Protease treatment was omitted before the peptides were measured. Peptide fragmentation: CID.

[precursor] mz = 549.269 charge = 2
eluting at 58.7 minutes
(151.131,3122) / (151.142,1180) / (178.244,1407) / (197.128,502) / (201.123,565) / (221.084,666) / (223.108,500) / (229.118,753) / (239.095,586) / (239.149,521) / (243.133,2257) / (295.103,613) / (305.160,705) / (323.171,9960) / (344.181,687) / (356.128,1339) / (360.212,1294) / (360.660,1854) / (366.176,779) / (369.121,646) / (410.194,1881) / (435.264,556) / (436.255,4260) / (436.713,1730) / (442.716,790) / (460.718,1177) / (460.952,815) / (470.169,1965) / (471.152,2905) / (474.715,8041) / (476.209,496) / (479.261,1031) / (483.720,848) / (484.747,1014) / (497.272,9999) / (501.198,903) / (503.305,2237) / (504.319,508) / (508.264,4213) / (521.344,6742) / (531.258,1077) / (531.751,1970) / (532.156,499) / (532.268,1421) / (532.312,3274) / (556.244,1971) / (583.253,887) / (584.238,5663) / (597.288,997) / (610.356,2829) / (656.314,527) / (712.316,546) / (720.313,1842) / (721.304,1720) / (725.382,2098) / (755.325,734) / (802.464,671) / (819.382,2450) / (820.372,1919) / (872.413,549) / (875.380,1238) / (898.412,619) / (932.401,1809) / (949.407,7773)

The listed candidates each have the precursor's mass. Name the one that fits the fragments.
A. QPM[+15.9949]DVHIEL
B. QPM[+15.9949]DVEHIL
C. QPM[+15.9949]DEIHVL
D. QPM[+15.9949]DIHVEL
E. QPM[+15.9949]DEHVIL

Answer: D
Matched b and y fragment ions: 5 for A, 5 for B, 5 for C, 7 for D and 5 for E.

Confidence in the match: 99%
Peaks accounted for:
497.272 y4
474.715 b8-H2O²⁺
949.407 b8-NH3
584.238 b5-NH3
471.152 b4-NH3
610.356 y5
819.382 b7-H2O
243.133 y2-H2O
725.382 y6
470.169 b4-H2O
820.372 b7-NH3
410.194 b7-H2O²⁺
360.660 b6-H2O²⁺
720.313 b6-H2O
436.713 y7²⁺
356.128 b3-NH3
360.212 y3
479.261 y4-H2O
583.253 b5-H2O
483.720 b8²⁺
366.176 internal-DIH
229.118 internal-DI
201.123 internal-DI-CO
872.413 y7